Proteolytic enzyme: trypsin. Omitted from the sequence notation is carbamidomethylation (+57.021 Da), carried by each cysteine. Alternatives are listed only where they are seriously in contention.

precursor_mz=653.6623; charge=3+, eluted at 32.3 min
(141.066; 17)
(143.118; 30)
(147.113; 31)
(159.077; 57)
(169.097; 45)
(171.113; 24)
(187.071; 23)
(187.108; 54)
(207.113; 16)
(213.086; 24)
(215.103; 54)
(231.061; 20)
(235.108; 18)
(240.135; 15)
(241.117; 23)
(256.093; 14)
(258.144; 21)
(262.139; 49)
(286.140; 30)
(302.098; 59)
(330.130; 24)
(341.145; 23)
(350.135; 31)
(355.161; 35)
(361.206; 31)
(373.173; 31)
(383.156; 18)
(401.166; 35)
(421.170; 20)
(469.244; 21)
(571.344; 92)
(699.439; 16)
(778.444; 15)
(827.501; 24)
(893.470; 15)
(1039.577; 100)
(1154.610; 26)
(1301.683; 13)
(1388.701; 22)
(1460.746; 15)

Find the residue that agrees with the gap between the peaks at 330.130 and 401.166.
Difference 71.036, in line with alanine (A) (residue mass 71.037).

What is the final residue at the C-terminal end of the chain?
Lysine, written K.

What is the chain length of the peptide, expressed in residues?
Length: 18 residues.

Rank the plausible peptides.
- VDDAVASFDPDQKPIVDK (99%)

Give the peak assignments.
1039.58 y9; 571.34 y5; 302.10 int. DDA; 159.08 int. AS; 215.10 b2; 187.11 a2; 262.14 y2; 401.17 b4; 350.14 int. SFD; 147.11 y1; 361.21 y3; 373.17 a4; 143.12 int. AV-28; 286.14 int. DAV; 1154.61 y10; 213.09 int. DP; 330.13 b3; 827.50 y7; 171.11 int. AV; 187.07 int. DA; 341.15 int. PDQ; 1388.70 y12; 258.14 int. VAS; 469.24 int. PDQK; 421.17 int. ASFD; 231.06 int. DD; 383.16 b4-18; 235.11 int. SF; 141.07 int. AS-18; 207.11 int. SF-28; 699.44 y6; 240.14 int. VAS-18; 1301.68 y11

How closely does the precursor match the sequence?
theoretical_mz=653.6617; error=+0.9 ppm.